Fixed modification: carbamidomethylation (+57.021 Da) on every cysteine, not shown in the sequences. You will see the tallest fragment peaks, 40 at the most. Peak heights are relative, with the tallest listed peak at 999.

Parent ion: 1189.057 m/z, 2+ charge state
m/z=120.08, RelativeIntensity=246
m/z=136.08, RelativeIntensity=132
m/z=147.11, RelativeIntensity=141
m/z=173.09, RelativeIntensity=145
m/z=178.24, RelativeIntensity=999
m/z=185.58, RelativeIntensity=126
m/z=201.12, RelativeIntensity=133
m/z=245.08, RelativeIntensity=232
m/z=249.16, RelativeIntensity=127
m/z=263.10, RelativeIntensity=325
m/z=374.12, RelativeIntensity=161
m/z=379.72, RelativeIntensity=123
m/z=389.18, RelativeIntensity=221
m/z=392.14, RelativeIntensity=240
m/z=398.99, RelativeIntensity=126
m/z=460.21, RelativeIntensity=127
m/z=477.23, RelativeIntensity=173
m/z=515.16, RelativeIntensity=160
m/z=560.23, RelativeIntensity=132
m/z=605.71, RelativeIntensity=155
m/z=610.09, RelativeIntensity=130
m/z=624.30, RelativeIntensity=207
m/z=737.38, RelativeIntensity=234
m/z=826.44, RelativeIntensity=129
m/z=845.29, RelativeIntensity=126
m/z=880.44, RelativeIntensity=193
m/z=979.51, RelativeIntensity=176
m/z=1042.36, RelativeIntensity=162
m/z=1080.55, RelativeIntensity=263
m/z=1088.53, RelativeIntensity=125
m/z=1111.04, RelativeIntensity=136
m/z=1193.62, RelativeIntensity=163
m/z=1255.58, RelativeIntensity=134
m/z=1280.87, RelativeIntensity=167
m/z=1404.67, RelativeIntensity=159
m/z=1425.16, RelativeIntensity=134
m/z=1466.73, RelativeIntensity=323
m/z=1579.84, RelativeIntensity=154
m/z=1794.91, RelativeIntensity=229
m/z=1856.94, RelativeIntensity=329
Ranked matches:
1. FDEEYNLGDTITVE[+14.0157]LFNDTK, 0.90
Modified residues: methylation on E14; Backbone bonds with an ion: 13 of 19; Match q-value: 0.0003; Neutral mass: 2376.099 Da
Fragment assignments: 120.08 (F immonium), 136.08 (Y immonium), 147.11 (y1), 201.12 (int TV), 245.08 (int DE), 263.10 (b2), 374.12 (int DEE), 392.14 (b3), 477.23 (y4), 624.30 (y5), 737.38 (y6), 880.44 (y7), 979.51 (y8), 1080.55 (y9), 1193.62 (y10), 1466.73 (y13), 1579.84 (y14), 1856.94 (y16)

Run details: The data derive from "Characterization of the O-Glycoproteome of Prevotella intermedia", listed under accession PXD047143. Sampled organism(s): Prevotella intermedia ATCC 25611 = DSM 20706. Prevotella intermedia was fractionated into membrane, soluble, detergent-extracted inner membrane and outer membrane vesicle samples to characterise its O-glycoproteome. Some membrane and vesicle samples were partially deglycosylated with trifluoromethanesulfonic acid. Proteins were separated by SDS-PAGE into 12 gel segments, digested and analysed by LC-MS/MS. Conditions of this sample: strain: ATCC 25611. The peptides result from digestion with trypsin. Tandem mass spectra were obtained on Orbitrap Fusion Lumos.